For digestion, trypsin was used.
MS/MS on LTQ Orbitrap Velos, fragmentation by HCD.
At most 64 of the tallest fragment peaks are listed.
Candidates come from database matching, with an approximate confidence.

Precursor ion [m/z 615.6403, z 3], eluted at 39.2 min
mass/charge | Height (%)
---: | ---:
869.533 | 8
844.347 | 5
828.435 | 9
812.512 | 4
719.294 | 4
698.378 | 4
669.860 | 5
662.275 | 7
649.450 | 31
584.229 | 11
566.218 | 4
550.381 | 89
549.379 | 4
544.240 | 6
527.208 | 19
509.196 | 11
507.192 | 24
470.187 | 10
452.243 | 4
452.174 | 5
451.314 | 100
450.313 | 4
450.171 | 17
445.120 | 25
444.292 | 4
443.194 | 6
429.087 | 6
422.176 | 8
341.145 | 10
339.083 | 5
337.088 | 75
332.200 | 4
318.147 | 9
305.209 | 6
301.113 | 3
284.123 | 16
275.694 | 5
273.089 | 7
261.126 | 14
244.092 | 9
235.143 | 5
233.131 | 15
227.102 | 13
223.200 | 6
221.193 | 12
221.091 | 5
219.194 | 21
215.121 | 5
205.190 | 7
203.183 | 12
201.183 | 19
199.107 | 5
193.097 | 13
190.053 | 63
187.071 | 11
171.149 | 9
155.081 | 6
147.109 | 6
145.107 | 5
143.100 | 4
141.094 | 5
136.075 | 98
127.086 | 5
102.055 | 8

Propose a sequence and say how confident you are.
(+42.01)-M(+15.99)M(+15.99)LGPEGGEGYVVK(+304.21) - 99%

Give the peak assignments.
102.055 → E immonium
127.086 → internal-GP-28
136.075 → Y immonium
155.081 → internal-GP
187.071 → internal-EG
190.053 → b1
193.097 → internal-GY-28
199.107 → internal-PE-28
221.091 → internal-GY
227.102 → internal-PE
233.131 → internal-M(+15.99)L-28
244.092 → internal-EGG
261.126 → internal-M(+15.99)L
273.089 → b2-64
275.694 → y2^2
284.123 → internal-GPE
301.113 → internal-GGEG
305.209 → intact tag
318.147 → internal-M(+15.99)LG
337.088 → b2
341.145 → internal-GPEG
422.176 → a3
443.194 → b4-64
450.171 → b3
451.314 → y1
470.187 → internal-PEGGE
507.192 → b4
527.208 → internal-PEGGEG
550.381 → y2
649.450 → y3
669.860 → y10^2
698.378 → y11^2
812.512 → y4
828.435 → y13^2
869.533 → y5

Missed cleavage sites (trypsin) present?
No, none.

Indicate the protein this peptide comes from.
Heterogeneous nuclear ribonucleoprotein F (Hnrnpf, Q794E4, Rattus norvegicus), residues 1 to 14.

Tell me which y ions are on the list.
y1, y2, y3, y4, y5, y10, y11 and y13.